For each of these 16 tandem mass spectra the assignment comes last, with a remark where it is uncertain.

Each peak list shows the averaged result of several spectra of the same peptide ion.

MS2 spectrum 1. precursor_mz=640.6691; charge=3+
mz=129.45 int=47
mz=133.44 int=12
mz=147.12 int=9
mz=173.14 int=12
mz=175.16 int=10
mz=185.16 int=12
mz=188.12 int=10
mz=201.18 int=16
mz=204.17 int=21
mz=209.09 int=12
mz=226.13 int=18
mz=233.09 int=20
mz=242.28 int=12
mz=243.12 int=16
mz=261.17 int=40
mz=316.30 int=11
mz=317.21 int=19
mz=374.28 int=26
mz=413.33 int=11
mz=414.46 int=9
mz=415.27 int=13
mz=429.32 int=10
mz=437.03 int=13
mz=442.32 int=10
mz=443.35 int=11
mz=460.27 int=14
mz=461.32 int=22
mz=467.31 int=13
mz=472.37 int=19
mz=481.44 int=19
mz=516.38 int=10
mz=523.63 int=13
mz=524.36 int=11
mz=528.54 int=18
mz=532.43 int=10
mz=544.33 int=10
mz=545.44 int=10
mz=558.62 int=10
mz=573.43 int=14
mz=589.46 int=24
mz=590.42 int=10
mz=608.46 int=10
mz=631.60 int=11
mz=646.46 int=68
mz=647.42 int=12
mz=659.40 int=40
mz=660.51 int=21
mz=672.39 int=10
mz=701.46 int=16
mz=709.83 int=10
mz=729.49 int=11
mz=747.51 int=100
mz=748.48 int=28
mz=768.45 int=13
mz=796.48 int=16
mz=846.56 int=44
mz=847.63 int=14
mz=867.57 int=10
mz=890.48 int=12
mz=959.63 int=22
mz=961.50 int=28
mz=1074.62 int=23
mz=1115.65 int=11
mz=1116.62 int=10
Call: MELKPGM(ox)SALVTGGASGIGK, probability 95%
Fragment assignments: 147.12 y1; 204.17 y2; 233.09 a2; 243.12 b2-H2O; 261.17 b2; 317.21 y3; 374.28 y4 or b3; 443.35 y5-H2O; 461.32 y5; 481.44 b9++; 532.43 y6; 589.46 y7; 590.42 y7 isotope; 646.46 y8; 647.42 y8 isotope; 729.49 y9-H2O; 747.51 y9; 748.48 y9 isotope; 846.56 y10; 847.63 y10 isotope; 890.48 b8; 959.63 y11; 961.50 b9; 1074.62 b10

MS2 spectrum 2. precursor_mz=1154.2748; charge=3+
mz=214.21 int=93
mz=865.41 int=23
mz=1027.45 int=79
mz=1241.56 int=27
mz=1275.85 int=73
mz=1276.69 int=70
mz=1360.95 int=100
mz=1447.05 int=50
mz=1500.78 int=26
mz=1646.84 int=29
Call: QLLLTTAGLGEYISGAILFEETLYQSTTDGKK, probability 60%; alternatively none of these, probability 40%
Fragment assignments: 214.21 a2; 1027.45 y9; 1241.56 y11; 1275.85 y23++; 1360.95 y25++; 1447.05 y27++; 1500.78 b15-NH3; 1646.84 y14

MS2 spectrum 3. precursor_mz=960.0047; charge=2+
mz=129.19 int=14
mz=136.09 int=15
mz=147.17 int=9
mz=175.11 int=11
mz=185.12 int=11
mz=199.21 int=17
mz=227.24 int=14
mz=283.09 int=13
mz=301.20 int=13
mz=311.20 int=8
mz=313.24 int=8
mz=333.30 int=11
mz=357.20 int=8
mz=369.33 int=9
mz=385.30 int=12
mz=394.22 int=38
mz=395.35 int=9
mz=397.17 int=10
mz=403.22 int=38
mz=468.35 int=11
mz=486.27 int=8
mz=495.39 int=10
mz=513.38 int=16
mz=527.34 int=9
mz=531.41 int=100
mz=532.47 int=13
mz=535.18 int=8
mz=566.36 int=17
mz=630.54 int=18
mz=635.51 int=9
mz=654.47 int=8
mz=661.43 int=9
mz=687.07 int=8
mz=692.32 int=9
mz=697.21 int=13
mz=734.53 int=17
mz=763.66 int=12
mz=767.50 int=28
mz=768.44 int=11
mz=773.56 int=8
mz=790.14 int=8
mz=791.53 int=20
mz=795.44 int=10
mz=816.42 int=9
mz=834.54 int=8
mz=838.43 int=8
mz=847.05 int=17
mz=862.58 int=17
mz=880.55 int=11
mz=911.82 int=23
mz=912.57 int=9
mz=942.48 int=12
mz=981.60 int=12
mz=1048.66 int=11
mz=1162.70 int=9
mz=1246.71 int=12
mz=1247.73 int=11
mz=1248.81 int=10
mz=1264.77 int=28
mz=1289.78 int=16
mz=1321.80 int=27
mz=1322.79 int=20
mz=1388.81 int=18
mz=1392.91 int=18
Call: LLNGEAGPWTIHVPTGEK, probability 99%
Fragment assignments: 129.19 y1-H2O; 147.17 y1; 199.21 a2; 227.24 b2; 313.24 a3; 333.30 y3; 513.38 y5-H2O; 527.34 b5; 531.41 y5; 532.47 y5 isotope; 630.54 y6; 661.43 y12++; 697.21 y13++; 734.53 b8-H2O; 767.50 y7; 768.44 y7 isotope; 790.14 y15++; 847.05 y16++; 862.58 y8-H2O; 880.55 y8; 981.60 y9; 1246.71 y11-H2O; 1264.77 y11; 1289.78 b12; 1321.80 y12; 1322.79 y12 isotope; 1388.81 b13; 1392.91 y13

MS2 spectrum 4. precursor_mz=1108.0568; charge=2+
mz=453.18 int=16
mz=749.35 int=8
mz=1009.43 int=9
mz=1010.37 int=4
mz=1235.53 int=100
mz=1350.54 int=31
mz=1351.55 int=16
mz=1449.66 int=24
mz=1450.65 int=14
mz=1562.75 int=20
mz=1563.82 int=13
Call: NPGLASLLVDPEFAQEIMDR, probability 90%
Fragment assignments: 453.18 b5; 749.35 b8-NH3; 1009.43 y8; 1010.37 y8 isotope; 1235.53 y10; 1350.54 y11; 1351.55 y11 isotope; 1449.66 y12; 1450.65 y12 isotope; 1562.75 y13; 1563.82 y13 isotope

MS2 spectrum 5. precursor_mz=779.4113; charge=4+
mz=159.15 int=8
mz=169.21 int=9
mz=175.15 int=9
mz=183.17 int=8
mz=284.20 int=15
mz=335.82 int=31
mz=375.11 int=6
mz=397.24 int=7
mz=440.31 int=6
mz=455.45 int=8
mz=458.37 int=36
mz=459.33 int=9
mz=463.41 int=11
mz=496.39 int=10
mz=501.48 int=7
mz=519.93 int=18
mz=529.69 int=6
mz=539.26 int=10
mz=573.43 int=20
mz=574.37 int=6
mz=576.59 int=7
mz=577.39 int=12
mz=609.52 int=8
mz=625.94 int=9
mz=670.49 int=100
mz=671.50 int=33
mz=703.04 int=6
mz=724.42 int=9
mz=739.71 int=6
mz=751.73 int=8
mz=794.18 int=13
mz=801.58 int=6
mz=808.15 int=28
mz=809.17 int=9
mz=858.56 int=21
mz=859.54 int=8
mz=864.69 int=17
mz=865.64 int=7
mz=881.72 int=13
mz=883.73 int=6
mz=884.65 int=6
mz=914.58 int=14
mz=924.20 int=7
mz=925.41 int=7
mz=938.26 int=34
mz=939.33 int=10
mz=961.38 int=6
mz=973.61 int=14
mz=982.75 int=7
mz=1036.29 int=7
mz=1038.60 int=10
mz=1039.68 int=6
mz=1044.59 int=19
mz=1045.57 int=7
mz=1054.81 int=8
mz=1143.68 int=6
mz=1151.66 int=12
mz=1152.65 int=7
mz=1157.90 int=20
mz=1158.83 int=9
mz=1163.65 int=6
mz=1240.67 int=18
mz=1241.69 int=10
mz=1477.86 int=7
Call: LPWVIYHELPTAGHLFPVADGMPDAIVR, probability 99%
Fragment assignments: 159.15 imm W; 175.15 y1; 183.17 a2; 335.82 y6++; 397.24 b3; 440.31 y4-H2O; 455.45 b7++; 458.37 y4; 459.33 y4 isotope; 496.39 b4; 519.93 b8++; 539.26 b14+++; 573.43 y5; 574.37 y5 isotope; 576.59 b9++; 609.52 b5; 625.94 b16+++; 670.49 y6; 671.50 y6 isotope; 739.71 b13++; 801.58 y7; 808.15 b14++; 858.56 y8; 859.54 y8 isotope; 864.69 b15++; 883.73 y17++; 938.26 b16++; 973.61 y9; 982.75 y19++; 1036.29 b18++; 1038.60 b8; 1039.68 b8 isotope; 1044.59 y10; 1045.57 y10 isotope; 1143.68 y11; 1151.66 b9; 1152.65 b9 isotope; 1157.90 b21++; 1240.67 y12; 1241.69 y12 isotope; 1477.86 b13

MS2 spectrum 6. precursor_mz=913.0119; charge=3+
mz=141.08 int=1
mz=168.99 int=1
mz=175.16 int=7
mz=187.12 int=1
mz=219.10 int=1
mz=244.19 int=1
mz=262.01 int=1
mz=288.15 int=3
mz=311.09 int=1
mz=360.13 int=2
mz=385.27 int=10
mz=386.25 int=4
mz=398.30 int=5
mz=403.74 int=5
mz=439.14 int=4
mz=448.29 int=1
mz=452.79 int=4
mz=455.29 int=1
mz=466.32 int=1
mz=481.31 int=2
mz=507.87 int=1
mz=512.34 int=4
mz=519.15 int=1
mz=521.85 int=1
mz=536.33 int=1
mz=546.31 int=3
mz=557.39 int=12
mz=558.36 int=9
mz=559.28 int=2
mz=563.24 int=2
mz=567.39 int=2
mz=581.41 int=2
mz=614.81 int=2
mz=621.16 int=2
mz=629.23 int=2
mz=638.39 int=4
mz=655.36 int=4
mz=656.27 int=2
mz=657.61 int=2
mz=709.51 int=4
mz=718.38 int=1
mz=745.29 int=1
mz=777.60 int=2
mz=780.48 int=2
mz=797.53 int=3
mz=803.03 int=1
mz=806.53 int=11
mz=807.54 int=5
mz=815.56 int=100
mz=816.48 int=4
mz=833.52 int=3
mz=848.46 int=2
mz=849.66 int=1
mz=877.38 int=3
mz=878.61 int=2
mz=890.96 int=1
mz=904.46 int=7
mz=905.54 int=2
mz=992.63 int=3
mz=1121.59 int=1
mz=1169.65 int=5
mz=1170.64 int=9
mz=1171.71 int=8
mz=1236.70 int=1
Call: M(ox)YQGAGADM(ox)GGSGGMDEDAPAGS(ph)GGPGPK, probability 75%; alternatively M(ox)YQGAGADMGGSGGM(ox)DEDAPAGS(ph)GGPGPK, probability 20%
The peaks do not settle the modification site.
Fragment assignments, taking the likeliest candidate: 398.30 y4; 403.74 y10-H3PO4++; 439.14 b3; 452.79 y10++; 512.34 y6; 638.39 y8-H3PO4; 709.51 y9-H3PO4; 806.53 y10-H3PO4; 815.56 b17-H2O++; 877.38 y11-H3PO4; 904.46 y10; 905.54 y10 isotope; 1121.59 y13-H3PO4; 1170.64 b25++

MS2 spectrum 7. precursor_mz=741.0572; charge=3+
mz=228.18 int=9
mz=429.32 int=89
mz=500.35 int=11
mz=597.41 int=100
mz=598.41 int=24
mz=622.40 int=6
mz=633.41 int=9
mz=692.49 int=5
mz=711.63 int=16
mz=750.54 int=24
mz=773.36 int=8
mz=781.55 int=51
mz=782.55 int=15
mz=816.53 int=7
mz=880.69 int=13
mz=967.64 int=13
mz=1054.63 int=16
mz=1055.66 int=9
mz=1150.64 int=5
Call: QHVSAQVTTGSASSVALPAPGQK, probability 90%
Fragment assignments: 429.32 y4; 500.35 y5; 597.41 y6; 598.41 y6 isotope; 633.41 b6-H2O; 692.49 y7-H2O; 750.54 b7; 781.55 y8; 782.55 y8 isotope; 880.69 y9; 967.64 y10; 1054.63 y11; 1055.66 y11 isotope; 1150.64 b12-NH3

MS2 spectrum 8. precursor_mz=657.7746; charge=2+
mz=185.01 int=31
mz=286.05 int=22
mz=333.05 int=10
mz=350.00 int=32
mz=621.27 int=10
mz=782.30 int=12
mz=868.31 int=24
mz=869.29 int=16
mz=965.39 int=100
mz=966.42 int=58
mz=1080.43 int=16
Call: M(ox)SDPSGNYGGWK, probability 90%
Fragment assignments: 333.05 y2; 350.00 b3; 868.31 y8; 869.29 y8 isotope; 965.39 y9; 966.42 y9 isotope; 1080.43 y10

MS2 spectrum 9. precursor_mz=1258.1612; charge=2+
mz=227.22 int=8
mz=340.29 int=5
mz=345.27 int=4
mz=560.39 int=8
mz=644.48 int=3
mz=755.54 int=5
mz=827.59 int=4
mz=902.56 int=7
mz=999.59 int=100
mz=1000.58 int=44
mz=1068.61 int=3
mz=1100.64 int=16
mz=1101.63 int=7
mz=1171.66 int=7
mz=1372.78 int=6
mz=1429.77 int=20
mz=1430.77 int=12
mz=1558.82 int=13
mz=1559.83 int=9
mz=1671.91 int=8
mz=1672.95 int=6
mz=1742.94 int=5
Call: LILFGGATALEGNSATPPSSAGSAGIR, probability 99%
Fragment assignments: 227.22 b2; 340.29 b3; 345.27 y3; 560.39 y6; 644.48 a7; 755.54 b8-H2O; 902.56 y10; 999.59 y11; 1000.58 y11 isotope; 1068.61 b11-H2O; 1100.64 y12; 1101.63 y12 isotope; 1171.66 y13; 1372.78 y15; 1429.77 y16; 1430.77 y16 isotope; 1558.82 y17; 1559.83 y17 isotope; 1671.91 y18; 1672.95 y18 isotope; 1742.94 y19

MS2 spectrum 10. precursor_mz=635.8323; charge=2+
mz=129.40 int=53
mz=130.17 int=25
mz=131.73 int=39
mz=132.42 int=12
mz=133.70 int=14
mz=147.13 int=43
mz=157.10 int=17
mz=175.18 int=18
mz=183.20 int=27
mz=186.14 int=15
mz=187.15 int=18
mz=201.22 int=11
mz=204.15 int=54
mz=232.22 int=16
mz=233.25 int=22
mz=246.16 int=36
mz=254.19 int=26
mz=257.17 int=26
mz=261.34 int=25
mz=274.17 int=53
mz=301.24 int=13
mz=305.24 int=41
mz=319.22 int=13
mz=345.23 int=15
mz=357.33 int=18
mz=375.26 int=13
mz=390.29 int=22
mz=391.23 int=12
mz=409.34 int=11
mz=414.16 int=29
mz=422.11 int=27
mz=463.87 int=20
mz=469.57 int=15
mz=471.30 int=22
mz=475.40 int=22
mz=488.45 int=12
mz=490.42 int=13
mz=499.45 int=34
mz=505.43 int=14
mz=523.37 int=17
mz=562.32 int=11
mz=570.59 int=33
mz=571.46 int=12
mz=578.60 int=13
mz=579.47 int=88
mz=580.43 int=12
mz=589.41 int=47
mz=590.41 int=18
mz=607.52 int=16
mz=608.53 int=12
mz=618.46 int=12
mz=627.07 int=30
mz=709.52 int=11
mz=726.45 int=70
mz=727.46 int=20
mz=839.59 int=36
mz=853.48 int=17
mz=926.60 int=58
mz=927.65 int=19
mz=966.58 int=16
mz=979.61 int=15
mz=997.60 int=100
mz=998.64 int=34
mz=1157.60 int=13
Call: LC(cam)ASLHNGLTGK, probability 99%
Fragment assignments: 147.13 y1; 186.14 y2-H2O; 187.15 y2-NH3; 204.15 y2; 246.16 a2; 274.17 b2; 305.24 y3; 345.23 b3; 414.16 b4-H2O; 463.87 y9++; 475.40 y5; 499.45 y10++; 579.47 y11++; 589.41 y6; 590.41 y6 isotope; 627.07 prec-H2O++; 726.45 y7; 727.46 y7 isotope; 839.59 y8; 853.48 b8; 926.60 y9; 927.65 y9 isotope; 966.58 b9; 979.61 y10-H2O; 997.60 y10; 998.64 y10 isotope; 1157.60 y11

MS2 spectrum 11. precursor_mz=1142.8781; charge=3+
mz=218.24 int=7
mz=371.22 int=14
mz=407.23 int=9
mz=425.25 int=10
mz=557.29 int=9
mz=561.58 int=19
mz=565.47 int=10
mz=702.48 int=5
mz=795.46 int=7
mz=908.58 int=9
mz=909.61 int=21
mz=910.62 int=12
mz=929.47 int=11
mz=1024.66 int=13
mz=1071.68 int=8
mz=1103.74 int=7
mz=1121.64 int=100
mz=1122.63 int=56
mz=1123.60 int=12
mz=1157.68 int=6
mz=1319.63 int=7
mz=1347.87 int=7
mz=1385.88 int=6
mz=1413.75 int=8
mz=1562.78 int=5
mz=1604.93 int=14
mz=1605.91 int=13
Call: LFNEYNIDYIIHGDDPC(cam)LLPDGTDAYALAK, probability 90%
Fragment assignments: 218.24 y2; 561.58 y11++; 565.47 y5; 909.61 y9; 910.62 y9 isotope; 1024.66 y10; 1071.68 y20++; 1103.74 y11-H2O; 1121.64 y11; 1122.63 y11 isotope; 1347.87 y13; 1604.93 y15; 1605.91 y15 isotope

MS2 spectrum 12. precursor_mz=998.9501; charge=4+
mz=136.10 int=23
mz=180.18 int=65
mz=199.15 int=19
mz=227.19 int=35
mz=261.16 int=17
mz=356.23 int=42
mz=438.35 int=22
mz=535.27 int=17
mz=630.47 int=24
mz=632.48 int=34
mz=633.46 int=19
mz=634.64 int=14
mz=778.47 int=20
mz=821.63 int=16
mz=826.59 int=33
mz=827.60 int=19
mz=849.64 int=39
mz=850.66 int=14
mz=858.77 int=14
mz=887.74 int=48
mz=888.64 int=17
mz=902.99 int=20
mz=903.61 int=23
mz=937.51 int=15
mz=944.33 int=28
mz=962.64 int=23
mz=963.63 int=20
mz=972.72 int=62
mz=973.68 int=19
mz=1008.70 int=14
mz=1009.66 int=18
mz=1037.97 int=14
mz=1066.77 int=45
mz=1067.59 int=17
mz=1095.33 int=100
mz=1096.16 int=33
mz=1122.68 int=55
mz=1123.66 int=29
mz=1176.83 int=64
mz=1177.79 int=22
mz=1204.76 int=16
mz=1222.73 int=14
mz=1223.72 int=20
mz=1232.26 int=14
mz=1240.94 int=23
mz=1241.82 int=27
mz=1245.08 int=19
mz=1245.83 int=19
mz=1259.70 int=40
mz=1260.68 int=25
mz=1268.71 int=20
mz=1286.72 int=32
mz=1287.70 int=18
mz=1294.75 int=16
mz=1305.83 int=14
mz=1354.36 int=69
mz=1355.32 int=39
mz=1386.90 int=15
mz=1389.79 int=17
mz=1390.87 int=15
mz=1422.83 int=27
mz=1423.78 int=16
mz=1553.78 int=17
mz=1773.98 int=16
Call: LM(ox)GDFNLHGLTAPEEYGGMGLGYMYHC(cam)IAMEEITR, probability 99%
Fragment assignments: 136.10 imm Y; 261.16 b2; 630.47 y5-NH3 or y10++; 778.47 y6; 821.63 b15++; 849.64 y7; 850.66 y7 isotope; 887.74 y14++; 902.99 b16++; 944.33 y15++; 962.64 y8; 972.72 y16++; 1037.97 y17++; 1066.77 y18++; 1095.33 y19++; 1122.68 y9; 1123.66 y9 isotope; 1176.83 y20++; 1232.26 y21-H2O++; 1245.08 y33+++; 1259.70 y10; 1260.68 y10 isotope; 1268.71 b12-H2O; 1286.72 b12; 1287.70 b12 isotope; 1305.83 y22++; 1354.36 y23++; 1389.79 y24++; 1422.83 y11; 1423.78 y11 isotope; 1553.78 y12; 1773.98 y14

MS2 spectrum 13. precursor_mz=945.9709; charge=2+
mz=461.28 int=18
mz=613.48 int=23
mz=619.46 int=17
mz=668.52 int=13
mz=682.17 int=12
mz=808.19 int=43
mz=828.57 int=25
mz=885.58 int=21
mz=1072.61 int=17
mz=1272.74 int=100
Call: LYDNIGGDHSNVFAAGLK, probability 60%; alternatively none of these, probability 40%
Fragment assignments: 619.46 b5; 808.19 y16++; 1072.61 b10; 1272.74 y13

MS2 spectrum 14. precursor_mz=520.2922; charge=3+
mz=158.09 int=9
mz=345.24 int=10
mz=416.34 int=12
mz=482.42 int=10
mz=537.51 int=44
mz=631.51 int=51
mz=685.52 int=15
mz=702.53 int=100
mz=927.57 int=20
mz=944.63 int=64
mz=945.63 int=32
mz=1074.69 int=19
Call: LMAGIEELAQSLRK, probability 90%
Fragment assignments: 345.24 a4; 416.34 y3; 537.51 y9++; 631.51 y5; 685.52 y6-NH3; 702.53 y6; 927.57 y8-NH3; 944.63 y8; 945.63 y8 isotope

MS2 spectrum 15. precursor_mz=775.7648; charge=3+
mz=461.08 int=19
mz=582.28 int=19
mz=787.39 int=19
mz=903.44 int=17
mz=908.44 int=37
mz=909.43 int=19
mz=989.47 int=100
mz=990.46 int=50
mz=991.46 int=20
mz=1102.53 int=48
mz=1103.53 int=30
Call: LAPILEEAATTLLSDEEVVIAK, probability 60%; alternatively none of these, probability 40%
Fragment assignments: 787.39 y7; 908.44 b9; 989.47 y9; 990.46 y9 isotope; 1102.53 y10; 1103.53 y10 isotope

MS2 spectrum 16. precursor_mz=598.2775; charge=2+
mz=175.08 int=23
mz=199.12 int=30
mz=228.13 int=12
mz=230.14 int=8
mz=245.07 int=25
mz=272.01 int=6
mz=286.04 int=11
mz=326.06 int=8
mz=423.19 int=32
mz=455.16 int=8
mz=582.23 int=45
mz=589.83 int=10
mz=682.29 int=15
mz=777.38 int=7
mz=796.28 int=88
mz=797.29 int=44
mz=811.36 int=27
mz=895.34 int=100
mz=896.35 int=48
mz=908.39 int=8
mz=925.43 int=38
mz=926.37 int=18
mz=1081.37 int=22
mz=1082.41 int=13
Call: NGEVDEEYIK, probability 90%
Fragment assignments: 423.19 y3; 796.28 y6; 797.29 y6 isotope; 895.34 y7; 896.35 y7 isotope; 908.39 a8; 1081.37 y9; 1082.41 y9 isotope

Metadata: Derived from Zea mays. Fragment ions were generated by HCD. Fragments were measured at unit resolution, so match them within 0.5 m/z.